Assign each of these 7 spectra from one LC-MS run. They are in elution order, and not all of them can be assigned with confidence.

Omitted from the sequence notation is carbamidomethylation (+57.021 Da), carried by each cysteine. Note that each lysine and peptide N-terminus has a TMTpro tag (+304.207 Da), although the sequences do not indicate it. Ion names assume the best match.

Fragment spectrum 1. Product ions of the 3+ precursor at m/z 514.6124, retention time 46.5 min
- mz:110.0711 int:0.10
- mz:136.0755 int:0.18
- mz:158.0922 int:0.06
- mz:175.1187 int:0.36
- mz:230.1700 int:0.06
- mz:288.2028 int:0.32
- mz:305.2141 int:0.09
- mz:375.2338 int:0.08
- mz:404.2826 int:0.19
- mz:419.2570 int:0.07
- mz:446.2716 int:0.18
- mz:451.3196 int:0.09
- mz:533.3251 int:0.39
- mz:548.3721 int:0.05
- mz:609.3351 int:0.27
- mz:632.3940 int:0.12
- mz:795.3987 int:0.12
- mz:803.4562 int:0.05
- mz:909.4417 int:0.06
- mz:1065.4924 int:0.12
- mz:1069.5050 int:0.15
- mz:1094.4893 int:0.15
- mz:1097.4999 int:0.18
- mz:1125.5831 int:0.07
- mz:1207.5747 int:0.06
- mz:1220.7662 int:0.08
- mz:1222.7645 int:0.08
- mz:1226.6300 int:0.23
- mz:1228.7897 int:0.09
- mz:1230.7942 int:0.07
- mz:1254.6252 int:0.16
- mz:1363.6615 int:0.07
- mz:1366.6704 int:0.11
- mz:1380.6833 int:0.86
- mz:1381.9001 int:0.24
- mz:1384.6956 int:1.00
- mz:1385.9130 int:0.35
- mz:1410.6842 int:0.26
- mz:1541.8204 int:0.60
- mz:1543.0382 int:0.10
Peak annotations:
mz,ion
175.12,y1
375.23,y3
446.27,y4
609.34,y5
795.40,y7
909.44,y8
404.28,b1
533.33,b2
632.39,b3
803.46,b5
158.09,y1-17
136.08,imm. Y
305.21,cleaved tag
Best match: VEVNGEYATVR selected as M+1
Confidence: good

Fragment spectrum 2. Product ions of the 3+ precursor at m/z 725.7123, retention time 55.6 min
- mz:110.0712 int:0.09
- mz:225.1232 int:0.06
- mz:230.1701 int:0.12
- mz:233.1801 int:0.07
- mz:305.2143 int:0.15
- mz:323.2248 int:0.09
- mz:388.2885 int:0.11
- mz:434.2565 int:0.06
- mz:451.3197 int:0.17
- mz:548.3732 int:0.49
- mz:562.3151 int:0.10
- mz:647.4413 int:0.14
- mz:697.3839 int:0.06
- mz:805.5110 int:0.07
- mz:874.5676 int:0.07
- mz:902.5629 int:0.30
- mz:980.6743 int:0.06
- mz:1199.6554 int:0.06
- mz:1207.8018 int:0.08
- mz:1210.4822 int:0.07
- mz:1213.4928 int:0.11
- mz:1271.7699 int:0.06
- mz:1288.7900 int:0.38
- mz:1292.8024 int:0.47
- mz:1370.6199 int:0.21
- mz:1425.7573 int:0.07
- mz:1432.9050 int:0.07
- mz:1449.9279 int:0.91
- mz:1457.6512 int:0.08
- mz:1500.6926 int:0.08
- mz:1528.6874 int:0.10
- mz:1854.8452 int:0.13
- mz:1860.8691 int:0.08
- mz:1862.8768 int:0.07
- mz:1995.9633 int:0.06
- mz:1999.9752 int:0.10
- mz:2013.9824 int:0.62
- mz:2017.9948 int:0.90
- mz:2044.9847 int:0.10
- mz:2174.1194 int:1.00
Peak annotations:
mz,ion
451.32,y1
647.44,y3
805.51,y5
1199.66,y9
1425.76,y11
434.26,b1
1370.62,b10
1457.65,b11
1528.69,b12
1500.69,a12
305.21,cleaved tag
Best match: EGVCPEGSIDSAPVK + a sodium ion in place of a proton (+21.982 Da) (site open)
Confidence: speculative

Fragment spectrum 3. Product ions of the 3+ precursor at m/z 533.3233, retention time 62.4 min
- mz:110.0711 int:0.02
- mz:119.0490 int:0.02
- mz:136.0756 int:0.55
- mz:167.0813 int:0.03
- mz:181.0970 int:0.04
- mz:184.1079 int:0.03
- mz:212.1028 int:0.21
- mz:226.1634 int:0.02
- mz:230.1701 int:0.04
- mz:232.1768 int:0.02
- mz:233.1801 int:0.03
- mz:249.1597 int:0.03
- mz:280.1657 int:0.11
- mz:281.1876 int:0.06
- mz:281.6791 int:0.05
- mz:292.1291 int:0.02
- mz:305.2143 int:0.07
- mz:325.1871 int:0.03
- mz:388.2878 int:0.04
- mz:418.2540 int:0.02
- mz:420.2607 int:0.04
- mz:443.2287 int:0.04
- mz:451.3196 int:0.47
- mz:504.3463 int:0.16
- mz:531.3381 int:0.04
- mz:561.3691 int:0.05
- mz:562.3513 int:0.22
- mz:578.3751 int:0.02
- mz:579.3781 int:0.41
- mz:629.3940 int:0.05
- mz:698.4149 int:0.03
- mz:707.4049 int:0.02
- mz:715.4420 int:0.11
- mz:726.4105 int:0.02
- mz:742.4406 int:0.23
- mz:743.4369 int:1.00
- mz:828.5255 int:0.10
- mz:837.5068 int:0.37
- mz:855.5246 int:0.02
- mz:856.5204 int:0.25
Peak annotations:
mz,ion
451.32,y1
226.16,y1^2+
579.38,y2
742.44,y3
855.52,y4
629.39,b3
743.44,b4
856.52,b5
561.37,y2-18
562.35,y2-17
281.68,y2-17^2+
726.41,b4-17
504.35,a2
715.44,a4
828.53,a5
184.11,int. PN-28
212.10,int. PN
292.13,int. YQ
325.19,int. LPN
136.08,imm. Y
305.21,cleaved tag
Best match: NLPNLYQK
Confidence: firm

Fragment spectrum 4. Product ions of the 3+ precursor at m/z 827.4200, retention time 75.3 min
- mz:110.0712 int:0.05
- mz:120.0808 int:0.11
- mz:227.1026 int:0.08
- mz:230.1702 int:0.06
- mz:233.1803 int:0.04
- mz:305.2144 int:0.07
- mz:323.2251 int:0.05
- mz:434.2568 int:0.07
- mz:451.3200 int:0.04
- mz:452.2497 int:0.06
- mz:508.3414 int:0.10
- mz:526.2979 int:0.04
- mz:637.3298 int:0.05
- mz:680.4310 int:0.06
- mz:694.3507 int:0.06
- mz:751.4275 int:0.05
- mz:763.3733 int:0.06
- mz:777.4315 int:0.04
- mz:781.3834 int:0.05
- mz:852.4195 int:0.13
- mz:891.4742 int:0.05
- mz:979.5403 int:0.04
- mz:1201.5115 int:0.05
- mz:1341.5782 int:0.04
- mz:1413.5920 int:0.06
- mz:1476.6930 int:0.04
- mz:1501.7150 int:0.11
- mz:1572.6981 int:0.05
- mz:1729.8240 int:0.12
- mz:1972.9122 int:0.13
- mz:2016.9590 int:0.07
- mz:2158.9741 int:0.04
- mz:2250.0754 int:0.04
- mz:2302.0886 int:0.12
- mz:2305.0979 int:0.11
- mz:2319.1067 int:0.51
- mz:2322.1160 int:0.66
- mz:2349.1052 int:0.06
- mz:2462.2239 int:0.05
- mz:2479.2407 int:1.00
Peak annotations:
mz,ion
451.32,y1
508.34,y2
751.43,y4
979.54,y6
1476.69,y11
852.42,y13^2+
434.26,b1
777.43,b4
891.47,b5
1501.72,b11
1729.82,b13
1972.91,b15
305.21,cleaved tag
Best match: EITENLMATGDLDQDGK + a sodium ion in place of a proton (+21.982 Da) (site open)
Confidence: good

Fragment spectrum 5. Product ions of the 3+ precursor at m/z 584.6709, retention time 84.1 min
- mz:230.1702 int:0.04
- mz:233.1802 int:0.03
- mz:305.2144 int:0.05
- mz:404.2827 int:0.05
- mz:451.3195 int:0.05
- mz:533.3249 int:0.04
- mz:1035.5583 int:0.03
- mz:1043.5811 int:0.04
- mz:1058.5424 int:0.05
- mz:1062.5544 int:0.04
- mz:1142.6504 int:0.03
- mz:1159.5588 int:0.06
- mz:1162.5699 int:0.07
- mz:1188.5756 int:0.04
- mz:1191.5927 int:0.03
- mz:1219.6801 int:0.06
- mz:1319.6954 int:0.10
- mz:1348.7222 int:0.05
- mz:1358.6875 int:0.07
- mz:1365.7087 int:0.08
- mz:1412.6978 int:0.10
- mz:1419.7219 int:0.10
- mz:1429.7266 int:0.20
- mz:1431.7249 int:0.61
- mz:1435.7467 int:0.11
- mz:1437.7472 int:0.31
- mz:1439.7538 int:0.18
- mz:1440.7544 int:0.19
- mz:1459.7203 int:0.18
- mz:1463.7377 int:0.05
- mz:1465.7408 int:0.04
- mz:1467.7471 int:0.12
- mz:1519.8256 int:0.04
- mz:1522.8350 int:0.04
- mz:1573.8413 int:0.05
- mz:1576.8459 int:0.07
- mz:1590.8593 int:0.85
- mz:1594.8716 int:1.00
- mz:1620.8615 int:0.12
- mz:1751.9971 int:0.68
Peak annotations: none
Best match: unknown

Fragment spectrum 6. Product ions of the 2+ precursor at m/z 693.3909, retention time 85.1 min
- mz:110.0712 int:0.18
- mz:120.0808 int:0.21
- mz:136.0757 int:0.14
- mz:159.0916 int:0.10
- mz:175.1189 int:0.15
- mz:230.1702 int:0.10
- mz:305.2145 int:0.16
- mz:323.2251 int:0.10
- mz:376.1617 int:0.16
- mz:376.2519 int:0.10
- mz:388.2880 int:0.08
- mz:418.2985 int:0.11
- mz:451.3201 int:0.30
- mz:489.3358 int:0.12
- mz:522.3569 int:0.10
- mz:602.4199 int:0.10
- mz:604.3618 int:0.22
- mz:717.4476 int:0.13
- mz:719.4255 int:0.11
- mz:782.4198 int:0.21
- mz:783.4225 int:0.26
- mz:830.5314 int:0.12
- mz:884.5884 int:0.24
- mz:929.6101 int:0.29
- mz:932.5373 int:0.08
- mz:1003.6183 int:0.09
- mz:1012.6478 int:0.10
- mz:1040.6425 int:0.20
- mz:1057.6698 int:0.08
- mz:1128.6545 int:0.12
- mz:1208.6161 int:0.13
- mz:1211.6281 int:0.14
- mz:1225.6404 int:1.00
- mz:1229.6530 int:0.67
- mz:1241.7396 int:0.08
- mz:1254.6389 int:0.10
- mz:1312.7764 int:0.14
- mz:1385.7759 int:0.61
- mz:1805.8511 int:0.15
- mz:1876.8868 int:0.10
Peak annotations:
mz,ion
175.12,y1
782.42,y5
376.25,b1
489.34,b2
604.36,b3
717.45,b4
830.53,b5
376.16,y2-17
1385.78,precursor
136.08,imm. Y
159.09,imm. W
305.21,cleaved tag
Best match: AIDLLYW[+31.9898]R
Confidence: good

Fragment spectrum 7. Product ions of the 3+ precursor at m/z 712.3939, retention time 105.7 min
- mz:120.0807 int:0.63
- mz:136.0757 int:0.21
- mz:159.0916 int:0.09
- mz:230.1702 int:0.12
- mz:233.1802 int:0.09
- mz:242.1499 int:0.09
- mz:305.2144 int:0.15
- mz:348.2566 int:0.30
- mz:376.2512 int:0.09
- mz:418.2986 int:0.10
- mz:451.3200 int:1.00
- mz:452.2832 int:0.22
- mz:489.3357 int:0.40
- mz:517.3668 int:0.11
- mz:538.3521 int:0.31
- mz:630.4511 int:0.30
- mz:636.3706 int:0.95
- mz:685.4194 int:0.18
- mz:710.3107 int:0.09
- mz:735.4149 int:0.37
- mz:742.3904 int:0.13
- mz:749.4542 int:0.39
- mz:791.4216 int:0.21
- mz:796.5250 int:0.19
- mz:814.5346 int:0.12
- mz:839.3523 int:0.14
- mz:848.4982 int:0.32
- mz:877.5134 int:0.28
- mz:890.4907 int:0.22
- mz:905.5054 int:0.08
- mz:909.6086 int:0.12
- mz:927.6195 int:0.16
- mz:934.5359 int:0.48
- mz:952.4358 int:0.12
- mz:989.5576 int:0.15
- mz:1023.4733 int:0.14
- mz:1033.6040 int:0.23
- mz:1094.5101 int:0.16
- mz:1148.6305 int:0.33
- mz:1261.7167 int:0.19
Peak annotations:
mz,ion
451.32,y1
538.35,y2
685.42,y3
905.51,y5
452.28,b1
735.41,b3
848.50,b4
120.08,imm. F
136.08,imm. Y
159.09,imm. W
305.21,cleaved tag
Best match: FPWLFSFGYFSK selected as M+1
Confidence: firm

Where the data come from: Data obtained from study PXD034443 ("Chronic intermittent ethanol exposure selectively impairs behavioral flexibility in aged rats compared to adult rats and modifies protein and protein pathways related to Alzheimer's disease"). Taxonomy: Rattus norvegicus. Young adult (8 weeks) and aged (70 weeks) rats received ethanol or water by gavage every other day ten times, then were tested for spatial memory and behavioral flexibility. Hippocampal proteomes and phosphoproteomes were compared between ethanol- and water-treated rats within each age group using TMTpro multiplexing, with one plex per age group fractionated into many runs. Experimental condition: material: hippocampus; time: aged (70 weeks old at start); tmt mix: ethanol gavage and water gavage rats; fraction: 16. Protease used: trypsin. Which instrument? Q Exactive HF.